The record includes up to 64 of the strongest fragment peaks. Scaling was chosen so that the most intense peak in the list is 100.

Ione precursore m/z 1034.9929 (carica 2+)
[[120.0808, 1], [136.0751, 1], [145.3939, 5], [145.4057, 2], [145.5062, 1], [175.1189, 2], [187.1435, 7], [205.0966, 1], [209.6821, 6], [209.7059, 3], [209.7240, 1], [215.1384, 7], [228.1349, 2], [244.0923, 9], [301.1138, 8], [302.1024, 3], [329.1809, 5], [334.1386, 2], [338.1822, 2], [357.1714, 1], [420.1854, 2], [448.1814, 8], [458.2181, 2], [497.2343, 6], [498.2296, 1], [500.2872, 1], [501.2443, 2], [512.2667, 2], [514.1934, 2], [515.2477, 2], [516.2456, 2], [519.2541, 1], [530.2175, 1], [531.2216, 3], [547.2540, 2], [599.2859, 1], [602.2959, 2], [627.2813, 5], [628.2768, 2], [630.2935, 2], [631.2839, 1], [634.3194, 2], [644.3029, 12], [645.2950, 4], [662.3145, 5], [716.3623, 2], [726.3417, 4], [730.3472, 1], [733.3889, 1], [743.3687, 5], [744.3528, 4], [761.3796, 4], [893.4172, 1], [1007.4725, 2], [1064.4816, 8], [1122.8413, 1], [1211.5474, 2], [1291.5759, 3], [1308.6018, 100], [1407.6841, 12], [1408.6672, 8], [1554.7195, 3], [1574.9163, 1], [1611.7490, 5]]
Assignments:
175.1189: y_1 +R
338.1822: y_2 +Y
501.2443: y_3 +Y
602.2959: y_4 +T
730.3472: y_5 +Q
893.4172: y_6 +Y
1007.4725: y_7 +N
1064.4816: y_8 +G
1211.5474: y_9 +F
1308.6018: y_10 +P
1407.6841: y_11 +V
1554.7195: y_12 +F
1611.7490: y_13 +G
215.1384: b_2 +TI
329.1809: b_3 +N
458.2181: b_4 +E
515.2477: b_5 +G
662.3145: b_6 +F
761.3796: b_7 +V
1291.5759: y_10-NH3
497.2343: b_5-H2O
644.3029: b_6-H2O
645.2950: b_6-NH3
743.3687: b_7-H2O
744.3528: b_7-NH3
187.1435: a_2
634.3194: a_6
733.3889: a_7
205.0966: internal GF
228.1349: internal IN
244.0923: internal NE
301.1138: internal NEG
334.1386: internal EGF
448.1814: internal NEGF
120.0808: imm(F)
136.0751: imm(Y)
Best candidate: TINEGFVPFGNYQTYYR [confident, 99%]
Modifications: none
Molecular formula: C97H133N23O28
Calculated monoisotopic mass: 2067.9690 Da
Mass error: +1.1 ppm
Matched intensity: 78%
Backbone bonds with an ion: 15 of 16
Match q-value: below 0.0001
Observed mass: 2067.971 Da
Residues the ladder does not order: T1-I2

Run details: Sample conditions: organism: Liquorilactobacillus hordei; strain: TMW 1.1822; material: whole culture cells; treatment: none (single culture); time: 10 hour; medium: water kefir medium. The peptides come from proteins digested with trypsin. Mass spectrometer Q Exactive HF, fragmentation HCD.